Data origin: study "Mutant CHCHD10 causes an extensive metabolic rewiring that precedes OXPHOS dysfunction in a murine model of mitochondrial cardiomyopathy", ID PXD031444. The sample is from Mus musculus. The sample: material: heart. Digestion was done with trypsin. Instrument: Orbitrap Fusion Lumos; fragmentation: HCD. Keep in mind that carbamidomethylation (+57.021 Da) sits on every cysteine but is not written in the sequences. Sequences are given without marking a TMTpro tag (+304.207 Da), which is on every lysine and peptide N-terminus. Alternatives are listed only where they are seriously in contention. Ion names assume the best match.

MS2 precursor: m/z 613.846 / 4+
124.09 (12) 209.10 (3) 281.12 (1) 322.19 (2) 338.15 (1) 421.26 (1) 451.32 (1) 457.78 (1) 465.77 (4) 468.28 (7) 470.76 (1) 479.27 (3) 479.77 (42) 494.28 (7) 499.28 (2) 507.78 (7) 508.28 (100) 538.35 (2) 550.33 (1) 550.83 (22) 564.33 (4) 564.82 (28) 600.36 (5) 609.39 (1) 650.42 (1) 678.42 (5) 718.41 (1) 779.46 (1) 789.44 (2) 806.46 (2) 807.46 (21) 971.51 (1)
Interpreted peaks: 451.32: y1, 538.35: y2, 609.39: y3, 718.41: b4, 789.44: b5
ID: GLQDALQGQELSLGEASK
Probability correct: 90%
Formula: C93[13C]14H180N24[15N]4O36; Backbone bonds with an ion: 5 of 17; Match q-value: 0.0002; From protein: Spectrin beta chain, erythrocytic (Sptb, P15508); Residues: 1037-1054; Organism: Mus musculus